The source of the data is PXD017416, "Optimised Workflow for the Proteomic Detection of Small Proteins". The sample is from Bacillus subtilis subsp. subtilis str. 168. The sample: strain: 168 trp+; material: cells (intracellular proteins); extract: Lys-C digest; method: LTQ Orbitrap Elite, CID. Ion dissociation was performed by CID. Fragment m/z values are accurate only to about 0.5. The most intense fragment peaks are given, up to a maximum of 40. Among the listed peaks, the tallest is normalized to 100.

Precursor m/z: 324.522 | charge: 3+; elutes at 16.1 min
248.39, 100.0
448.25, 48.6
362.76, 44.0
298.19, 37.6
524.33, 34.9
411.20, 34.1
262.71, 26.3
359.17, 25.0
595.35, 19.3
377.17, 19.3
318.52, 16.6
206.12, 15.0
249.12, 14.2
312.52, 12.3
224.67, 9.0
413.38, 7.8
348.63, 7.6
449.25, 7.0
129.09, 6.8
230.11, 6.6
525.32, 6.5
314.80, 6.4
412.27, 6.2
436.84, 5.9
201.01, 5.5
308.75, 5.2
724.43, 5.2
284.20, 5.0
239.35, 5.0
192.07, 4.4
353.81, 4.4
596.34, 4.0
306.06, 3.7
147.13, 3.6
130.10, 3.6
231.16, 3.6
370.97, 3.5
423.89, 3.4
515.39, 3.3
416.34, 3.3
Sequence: [Delta:H(2)C(2)]-VREIAETK [85%]
Modified residues: an acetaldehyde adduct on the N-terminus; Protein's organism: Bacillus subtilis; Measured neutral mass: 970.544 Da
Labelled peaks: 129.09 y1-H2O, 147.13 y1, 206.12 b3 2+, 224.67 y4 2+, 230.11 y2-H2O, 262.71 b4 2+, 298.19 b5 2+, 318.52 parent-H2O 3+, 359.17 y3-H2O, 362.76 b6 2+, 377.17 y3, 411.20 b3, 412.27 b3 isotope, 413.38 b7 2+, 423.89 y7 2+, 448.25 y4, 449.25 y4 isotope, 524.33 b4, 525.32 b4 isotope, 595.35 b5, 596.34 b5 isotope, 724.43 b6